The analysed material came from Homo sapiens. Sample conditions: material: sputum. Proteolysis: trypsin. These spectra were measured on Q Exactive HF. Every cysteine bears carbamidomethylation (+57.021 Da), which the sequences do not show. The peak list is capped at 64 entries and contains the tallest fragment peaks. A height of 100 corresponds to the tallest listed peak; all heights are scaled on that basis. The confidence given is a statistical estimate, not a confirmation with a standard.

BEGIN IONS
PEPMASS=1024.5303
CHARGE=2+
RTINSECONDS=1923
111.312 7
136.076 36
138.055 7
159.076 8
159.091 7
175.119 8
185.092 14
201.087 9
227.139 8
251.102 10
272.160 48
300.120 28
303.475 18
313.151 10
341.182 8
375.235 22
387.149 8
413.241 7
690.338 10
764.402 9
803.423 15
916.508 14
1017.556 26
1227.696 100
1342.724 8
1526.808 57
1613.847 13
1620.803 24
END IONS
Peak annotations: y1 +R at 175.119; y3 +TV at 375.235; y6 +Q(+0.98)AD at 690.338; y7 +L at 803.423; y8 +L at 916.508; y9 +T at 1017.556; y11 +PL at 1227.696; y12 +D at 1342.724; y14 +PS at 1526.808; y15 +S at 1613.847; b2 +SA at 159.076; b3 +L at 272.160; internal SP at 185.092; internal Q(+0.98)A at 201.087; internal YS at 251.102; internal PSD at 300.120; internal SPSD at 387.149; Y immonium at 136.076
Ranked matches:
#1 SALYSPSDPLTLLQ(+0.98)ADTVR, probable
Modified residues: deamidation on Q14
Formula: C90H146N22O32
Mass error: -0.6 ppm
Intensity explained: 80%
Cleavages seen: 12 of 18
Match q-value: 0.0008
Source protein: Sulfhydryl oxidase 1 (QSOX1, O00391)
Location: 33-51
Organism: Homo sapiens
Precursor neutral mass: 2047.046 Da